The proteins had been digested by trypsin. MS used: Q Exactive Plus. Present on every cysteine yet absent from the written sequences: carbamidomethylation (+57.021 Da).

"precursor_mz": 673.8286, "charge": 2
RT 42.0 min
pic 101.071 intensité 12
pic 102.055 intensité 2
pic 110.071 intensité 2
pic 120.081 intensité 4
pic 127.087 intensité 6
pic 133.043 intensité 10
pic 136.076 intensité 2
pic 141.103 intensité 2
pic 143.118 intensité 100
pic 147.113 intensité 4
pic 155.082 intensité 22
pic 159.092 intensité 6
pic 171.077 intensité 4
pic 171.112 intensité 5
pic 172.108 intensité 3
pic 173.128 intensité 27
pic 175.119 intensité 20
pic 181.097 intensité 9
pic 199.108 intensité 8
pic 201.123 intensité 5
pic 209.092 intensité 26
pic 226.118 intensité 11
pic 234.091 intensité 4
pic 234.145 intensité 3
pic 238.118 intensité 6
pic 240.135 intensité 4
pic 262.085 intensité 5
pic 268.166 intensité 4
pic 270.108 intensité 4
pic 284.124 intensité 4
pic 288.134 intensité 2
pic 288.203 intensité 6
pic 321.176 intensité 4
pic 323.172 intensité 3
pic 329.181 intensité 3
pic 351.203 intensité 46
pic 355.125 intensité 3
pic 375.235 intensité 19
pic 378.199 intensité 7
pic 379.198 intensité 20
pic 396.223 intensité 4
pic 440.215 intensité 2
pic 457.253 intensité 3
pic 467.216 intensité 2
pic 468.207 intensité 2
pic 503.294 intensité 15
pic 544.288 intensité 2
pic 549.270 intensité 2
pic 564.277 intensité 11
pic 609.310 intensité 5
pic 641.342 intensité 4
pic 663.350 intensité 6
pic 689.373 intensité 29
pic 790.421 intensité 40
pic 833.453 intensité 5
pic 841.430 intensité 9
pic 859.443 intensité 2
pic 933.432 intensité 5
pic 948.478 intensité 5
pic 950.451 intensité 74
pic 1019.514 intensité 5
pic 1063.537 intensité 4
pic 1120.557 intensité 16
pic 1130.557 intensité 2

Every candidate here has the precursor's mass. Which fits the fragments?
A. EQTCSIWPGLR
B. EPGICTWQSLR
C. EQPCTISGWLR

(B)

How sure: 0.99
Fragment matches:
175.119	y1
288.203	y2
375.235	y3
503.294	y4
689.373	y5
790.421	y6
950.451	y7
1063.537	y8
1120.557	y9
609.310	y10++
284.124	b3
933.432	y7-NH3
467.216	y7-NH3++
209.092	b2-H2O
379.198	b4-H2O
102.055	a1
199.108	a2
127.087	internal PG-CO
143.118	internal GI-CO
155.082	internal PG
171.112	internal GI
173.128	internal SL-CO
201.123	internal SL
234.091	internal CT-CO
262.085	internal CT
268.166	internal PGI
288.134	internal TW
329.181	internal QSL
101.071	imm(Q)
133.043	imm(C(cam))
159.092	imm(W)